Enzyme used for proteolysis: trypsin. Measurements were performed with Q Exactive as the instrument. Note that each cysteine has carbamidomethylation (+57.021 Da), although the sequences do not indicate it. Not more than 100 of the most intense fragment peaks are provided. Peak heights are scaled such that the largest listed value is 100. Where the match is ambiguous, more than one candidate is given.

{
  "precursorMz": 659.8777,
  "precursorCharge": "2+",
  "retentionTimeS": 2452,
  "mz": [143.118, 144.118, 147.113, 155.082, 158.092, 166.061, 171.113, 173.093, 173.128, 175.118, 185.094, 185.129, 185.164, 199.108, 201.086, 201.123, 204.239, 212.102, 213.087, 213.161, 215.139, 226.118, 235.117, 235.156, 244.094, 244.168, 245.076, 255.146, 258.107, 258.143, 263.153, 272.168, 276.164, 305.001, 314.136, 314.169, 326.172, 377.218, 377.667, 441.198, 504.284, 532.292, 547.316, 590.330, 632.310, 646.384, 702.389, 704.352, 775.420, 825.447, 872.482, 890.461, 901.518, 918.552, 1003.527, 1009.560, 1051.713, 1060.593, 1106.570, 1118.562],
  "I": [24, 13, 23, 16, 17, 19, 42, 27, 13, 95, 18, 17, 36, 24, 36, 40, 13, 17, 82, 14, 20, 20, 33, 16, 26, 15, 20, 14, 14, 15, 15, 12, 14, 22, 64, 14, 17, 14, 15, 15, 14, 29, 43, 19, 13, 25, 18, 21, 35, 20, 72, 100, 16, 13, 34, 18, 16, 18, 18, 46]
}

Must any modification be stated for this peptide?
Nope.

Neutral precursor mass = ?
(m/z − 1.00728) × 2 = 1317.741 Da.

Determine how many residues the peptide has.
The peptide has 12 residues.

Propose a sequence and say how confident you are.
VIPHGLIAEVDR
Match probability: 99%

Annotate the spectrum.
y(1)-NH3+ at 158.09; y(1)+ at 175.12; a(2)+ at 185.16; b(2)+ at 213.16; b(5)+ at 504.28; y(6)+ at 702.39; y(8)+ at 872.48; y(9)+ at 1009.56

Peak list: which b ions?
b2 and b5.

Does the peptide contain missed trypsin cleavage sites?
None present.